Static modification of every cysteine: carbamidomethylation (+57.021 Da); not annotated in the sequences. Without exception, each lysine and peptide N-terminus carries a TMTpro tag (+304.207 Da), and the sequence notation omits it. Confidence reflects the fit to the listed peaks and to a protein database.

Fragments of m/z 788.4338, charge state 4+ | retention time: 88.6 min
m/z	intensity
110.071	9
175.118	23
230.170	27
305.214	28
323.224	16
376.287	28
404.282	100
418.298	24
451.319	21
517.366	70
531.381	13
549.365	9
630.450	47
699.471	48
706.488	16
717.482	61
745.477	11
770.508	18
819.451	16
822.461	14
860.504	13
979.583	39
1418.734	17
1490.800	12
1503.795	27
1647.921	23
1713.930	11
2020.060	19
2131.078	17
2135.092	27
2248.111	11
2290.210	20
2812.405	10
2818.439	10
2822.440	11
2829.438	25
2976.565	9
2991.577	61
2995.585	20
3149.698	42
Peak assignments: 175.118 -> y1 | 305.214 -> cleaved tag | 418.298 -> b1 | 531.381 -> b2 | 630.450 -> b3 | 706.488 -> y3 | 717.482 -> a4 | 745.477 -> b4 | 860.504 -> b5 | 979.583 -> y6 | 1503.795 -> b11 | 1647.921 -> y12 | 1713.930 -> b13
Peptide call: LLVDDDRGVSEPLLETDTGDKVR (very high, 99%)
Modifications: only the fixed ones | Elemental formula: C123[13C]14H230N32[15N]4O47 | Precursor error: -0.1 ppm | Intensity explained: 33% | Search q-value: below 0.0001 | Protein: Lysosomal alpha-mannosidase (Man2b1, O09159) | Position in protein: 818-840 | Neutral mass: 3149.706 Da | Residues the ladder does not order: D6-E11, P12-L13, L14-D17, T18-D20, K21-V22

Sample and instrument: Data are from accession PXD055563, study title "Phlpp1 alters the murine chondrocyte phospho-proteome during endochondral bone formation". Sample source (organism): Mus musculus. Sample conditions: material: chondrocytes; extract: total protein (unenriched); fraction: 09. Proteins were subjected to digestion with trypsin. The instrument used was Orbitrap Fusion Lumos.